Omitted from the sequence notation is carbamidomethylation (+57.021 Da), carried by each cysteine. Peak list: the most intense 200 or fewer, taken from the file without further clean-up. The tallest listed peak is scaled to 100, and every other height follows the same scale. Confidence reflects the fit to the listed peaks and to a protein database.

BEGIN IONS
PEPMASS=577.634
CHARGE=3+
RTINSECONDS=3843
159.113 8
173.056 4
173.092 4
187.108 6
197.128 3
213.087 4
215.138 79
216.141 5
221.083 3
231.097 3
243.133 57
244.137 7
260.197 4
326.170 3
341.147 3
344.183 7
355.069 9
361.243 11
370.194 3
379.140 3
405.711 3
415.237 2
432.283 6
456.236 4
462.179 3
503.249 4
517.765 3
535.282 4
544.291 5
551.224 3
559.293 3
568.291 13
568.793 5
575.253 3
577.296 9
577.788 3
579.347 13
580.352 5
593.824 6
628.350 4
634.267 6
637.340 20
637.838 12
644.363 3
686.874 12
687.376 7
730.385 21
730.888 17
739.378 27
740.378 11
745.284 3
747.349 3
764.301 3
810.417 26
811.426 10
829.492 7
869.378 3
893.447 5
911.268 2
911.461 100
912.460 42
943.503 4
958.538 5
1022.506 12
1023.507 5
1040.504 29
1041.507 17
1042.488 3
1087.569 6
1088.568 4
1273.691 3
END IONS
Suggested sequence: GDVSVSVEEGKENLLR (99%)
Formula: C72H123N21O28 | Backbone bonds with an ion: 9 of 15 | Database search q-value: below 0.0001 | Protein's organism: Cricetulus griseus | Neutral mass: 1729.880 Da | Order not shown by the fragments: G1-D2, G10-K11, E12-R16
Interpreted peaks: {"730.385": "y13++", "637.340": "y11++", "730.888": "y13++ M+1", "686.874": "y12++", "637.838": "y11++ M+1", "687.376": "y12++ M+1", "829.492": "y7", "1087.569": "y9", "593.824": "y10++", "544.291": "y9++", "958.538": "y8", "173.056": "b2", "535.282": "y9-H2O++", "1088.568": "y9 M+1", "1273.691": "y11", "341.147": "b4-H2O", "644.363": "y5"}
Likely also present: IETACFATIK/2 at m/z 577.30, with b2 243.133, y2 260.197, b3 344.183, y3 361.243, y4 432.283, y5 579.347, y6 739.378, y7 810.417, y8 911.461, y9 1040.504

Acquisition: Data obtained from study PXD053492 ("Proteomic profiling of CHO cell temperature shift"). The specimen is from Cricetulus griseus. Cleaved with trypsin. Instrument and fragmentation method: Orbitrap Eclipse, HCD.